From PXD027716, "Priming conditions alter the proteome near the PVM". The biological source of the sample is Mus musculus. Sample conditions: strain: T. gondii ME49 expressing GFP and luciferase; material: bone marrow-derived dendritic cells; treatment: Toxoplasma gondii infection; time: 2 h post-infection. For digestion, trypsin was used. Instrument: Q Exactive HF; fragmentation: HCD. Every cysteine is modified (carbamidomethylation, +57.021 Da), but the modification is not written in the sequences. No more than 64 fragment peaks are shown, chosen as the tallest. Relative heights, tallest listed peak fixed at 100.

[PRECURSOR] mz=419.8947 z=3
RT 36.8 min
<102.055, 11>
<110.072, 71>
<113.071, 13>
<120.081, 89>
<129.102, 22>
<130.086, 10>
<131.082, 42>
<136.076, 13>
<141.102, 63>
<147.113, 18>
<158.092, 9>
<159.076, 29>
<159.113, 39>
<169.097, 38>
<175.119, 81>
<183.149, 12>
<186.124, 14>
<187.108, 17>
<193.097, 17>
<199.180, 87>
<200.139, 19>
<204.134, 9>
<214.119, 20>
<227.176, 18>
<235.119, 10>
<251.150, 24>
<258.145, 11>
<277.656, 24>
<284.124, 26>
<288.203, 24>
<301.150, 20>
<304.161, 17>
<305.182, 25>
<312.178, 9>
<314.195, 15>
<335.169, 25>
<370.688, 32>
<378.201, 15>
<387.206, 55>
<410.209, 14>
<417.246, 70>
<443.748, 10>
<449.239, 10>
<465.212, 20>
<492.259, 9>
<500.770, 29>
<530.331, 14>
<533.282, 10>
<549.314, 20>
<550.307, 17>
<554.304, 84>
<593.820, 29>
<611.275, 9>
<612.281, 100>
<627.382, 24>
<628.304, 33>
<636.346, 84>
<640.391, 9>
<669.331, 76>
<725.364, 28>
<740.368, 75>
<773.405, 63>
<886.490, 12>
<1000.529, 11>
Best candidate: ASVNLHSFQVR
Assignment confidence: very strong, 99%
Next best: none
Modifications: none | Formula: C55H88N18O16 | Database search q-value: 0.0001 | Taxon: Mus musculus | Measured neutral mass: 1256.662 Da
Identified fragments: {"imm(H)": 110.072, "imm(F)": 120.081, "a(2)": 131.082, "y(1)-NH3": 158.092, "b(2)": 159.076, "y(1)": 175.119, "b(3)": 258.145, "int SVN": 301.150, "y(6)-H2O(2+)": 378.201, "y(6)(2+)": 387.206, "y(7)(2+)": 443.748, "y(8)-NH3(2+)": 492.259, "y(8)(2+)": 500.770, "b(10)-H2O(2+)": 533.282, "y(4)": 549.314, "y(9)(2+)": 550.307, "y(10)(2+)": 593.820, "y(5)": 636.346, "y(6)": 773.405, "y(7)": 886.490, "y(8)": 1000.529}
Looks chimeric with: LDRENPLELR (3+), giving y(2) 288.203, y(3) 417.246, y(4) 530.331, y(5) 627.382, b(5) 628.304